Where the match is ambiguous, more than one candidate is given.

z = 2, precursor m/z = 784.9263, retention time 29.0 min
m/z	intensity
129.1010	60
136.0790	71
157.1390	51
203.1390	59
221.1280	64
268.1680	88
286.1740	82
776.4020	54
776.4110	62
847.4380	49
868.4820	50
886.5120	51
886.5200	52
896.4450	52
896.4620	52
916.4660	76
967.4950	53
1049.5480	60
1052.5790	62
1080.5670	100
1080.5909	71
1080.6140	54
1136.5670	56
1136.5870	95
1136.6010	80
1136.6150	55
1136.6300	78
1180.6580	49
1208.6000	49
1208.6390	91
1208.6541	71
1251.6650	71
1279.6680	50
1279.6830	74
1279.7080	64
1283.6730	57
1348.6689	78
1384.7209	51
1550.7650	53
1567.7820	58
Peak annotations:
203.1390: y2 +AL
886.5120: y9
1136.6010: y11 +SY
1283.6730: y12 +F
1384.7209: y13 +T
286.1740: b3 +ALT
896.4620: b8
967.4950: b9 +A
1080.5909: b10 +L
1208.6390: b11 +Q
1279.6830: b12 +A
268.1680: b3-H2O
776.4110: precursor-NH3^2
Proposed peptide: ALTFSYGRALQASAL, almost certain
Mods: none
Monoisotopic mass: 1567.8358 Da
Intensity explained: 34%
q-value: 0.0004
Precursor neutral mass: 1567.838 Da
Residues the ladder does not order: A1-L2, S5-Y6, G7-R8, A14-L15

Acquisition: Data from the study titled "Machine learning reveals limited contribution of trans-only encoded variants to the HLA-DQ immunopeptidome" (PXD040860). In terms of species, the sample is from Homo sapiens. The sample: run type: fraction series; strain: IHW09090; material: HLA-homozygous B lymphoblastoid cells; medium: RPMI with 15% fetal bovine serum and sodium pyruvate; extract: HLA-DQ-bound peptides (SPVL3 antibody affinity eluate); fraction: RP-HPLC fraction 23. The peptides went into the measurement without being digested by a protease. Measurements were performed with TripleTOF 5600 as the instrument.